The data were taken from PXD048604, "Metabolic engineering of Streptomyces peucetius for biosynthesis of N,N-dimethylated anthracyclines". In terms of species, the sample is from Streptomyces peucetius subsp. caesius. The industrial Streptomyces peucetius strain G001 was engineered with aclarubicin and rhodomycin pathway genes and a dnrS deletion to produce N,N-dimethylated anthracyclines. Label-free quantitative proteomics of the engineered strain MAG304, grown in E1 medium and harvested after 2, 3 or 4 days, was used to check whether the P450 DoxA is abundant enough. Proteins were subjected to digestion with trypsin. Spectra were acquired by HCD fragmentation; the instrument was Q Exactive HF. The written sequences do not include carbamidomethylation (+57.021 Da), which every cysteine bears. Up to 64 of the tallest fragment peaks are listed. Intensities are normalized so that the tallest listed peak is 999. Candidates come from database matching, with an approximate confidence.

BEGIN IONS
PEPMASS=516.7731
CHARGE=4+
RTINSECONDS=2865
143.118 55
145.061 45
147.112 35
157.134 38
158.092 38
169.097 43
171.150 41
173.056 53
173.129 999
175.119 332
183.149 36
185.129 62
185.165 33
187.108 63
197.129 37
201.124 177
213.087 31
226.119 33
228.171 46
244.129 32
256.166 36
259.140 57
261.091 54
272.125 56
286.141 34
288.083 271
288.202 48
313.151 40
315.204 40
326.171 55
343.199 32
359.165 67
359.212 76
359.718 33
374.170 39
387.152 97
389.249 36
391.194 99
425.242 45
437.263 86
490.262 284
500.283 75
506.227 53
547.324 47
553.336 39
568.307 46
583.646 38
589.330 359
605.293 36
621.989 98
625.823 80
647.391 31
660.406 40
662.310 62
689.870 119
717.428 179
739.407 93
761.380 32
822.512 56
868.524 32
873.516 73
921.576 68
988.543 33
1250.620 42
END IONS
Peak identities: DG-CO internal = 145.06, y1-NH3+ = 158.09, DG internal = 173.06, a2+ = 173.13, y1+ = 175.12, b2+ = 201.12, VK internal = 228.17, KD internal = 244.13, GDV internal = 272.13, LDG internal = 286.14, DGD internal = 288.08, VKD internal = 343.20, y3-NH3+ = 374.17, DGDV internal = 387.15, y3+ = 391.19, y8++ = 437.26, y4+ = 490.26, KDFD internal = 506.23, y10++ = 568.31, y16+++ = 583.65, y5+ = 589.33, y17+++ = 621.99, y11++ = 625.82, y12++ = 689.87, y6+ = 717.43, y13++ = 739.41, y8+ = 873.52, y9+ = 988.54
Possible peptides: {"SLDGDVVKDFDGVKVVTDR": "99%"}
Mass error: +4.7 ppm
Explained intensity: 70%
Bond coverage: 13 of 18
Neutral mass: 2063.063 Da
Residues the ladder does not order: S1-L2, G4-V6, G12-V13, T17-D18